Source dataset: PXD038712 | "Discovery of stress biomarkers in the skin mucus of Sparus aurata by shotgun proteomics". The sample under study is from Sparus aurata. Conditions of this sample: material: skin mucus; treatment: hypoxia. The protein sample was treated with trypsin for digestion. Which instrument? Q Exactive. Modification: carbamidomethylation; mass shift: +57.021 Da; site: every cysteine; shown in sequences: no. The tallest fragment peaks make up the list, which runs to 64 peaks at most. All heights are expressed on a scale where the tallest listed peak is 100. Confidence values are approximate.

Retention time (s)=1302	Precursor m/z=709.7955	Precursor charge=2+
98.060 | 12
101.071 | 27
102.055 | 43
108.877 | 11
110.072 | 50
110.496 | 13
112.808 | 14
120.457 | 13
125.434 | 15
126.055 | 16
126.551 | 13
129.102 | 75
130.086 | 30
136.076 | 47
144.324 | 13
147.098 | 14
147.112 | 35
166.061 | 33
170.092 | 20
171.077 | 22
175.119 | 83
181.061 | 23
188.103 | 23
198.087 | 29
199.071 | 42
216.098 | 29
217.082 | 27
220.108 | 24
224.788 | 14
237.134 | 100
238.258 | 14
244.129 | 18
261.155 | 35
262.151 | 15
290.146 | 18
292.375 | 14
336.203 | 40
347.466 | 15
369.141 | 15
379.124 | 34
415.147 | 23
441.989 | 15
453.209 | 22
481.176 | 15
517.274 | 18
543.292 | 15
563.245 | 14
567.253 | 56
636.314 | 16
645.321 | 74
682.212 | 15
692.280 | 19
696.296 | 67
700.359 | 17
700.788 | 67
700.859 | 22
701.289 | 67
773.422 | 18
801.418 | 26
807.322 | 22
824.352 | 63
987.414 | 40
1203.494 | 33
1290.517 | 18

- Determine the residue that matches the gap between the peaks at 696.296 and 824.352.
  The spacing of 128.056 matches glutamine (Q), whose residue mass is 128.059.

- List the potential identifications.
  QSSEYQENYDR (very strong, 99%)

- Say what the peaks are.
  - 175.119: y1
- 290.146: y2
- 453.209: y3
- 567.253: y4
- 696.296: y5
- 824.352: y6
- 987.414: y7
- 1203.494: y9
- 1290.517: y10
- 216.098: b2
- 807.322: y6-NH3
- 198.087: b2-H2O
- 199.071: b2-NH3
- 415.147: b4-NH3
- 101.071: a1
- 188.103: a2
- 700.788: precursor-H2O^2
- 217.082: int SE
- 102.055: immonium E
- 136.076: immonium Y
- 701.289: precursor-H2O^2 M+1

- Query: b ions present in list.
  b2.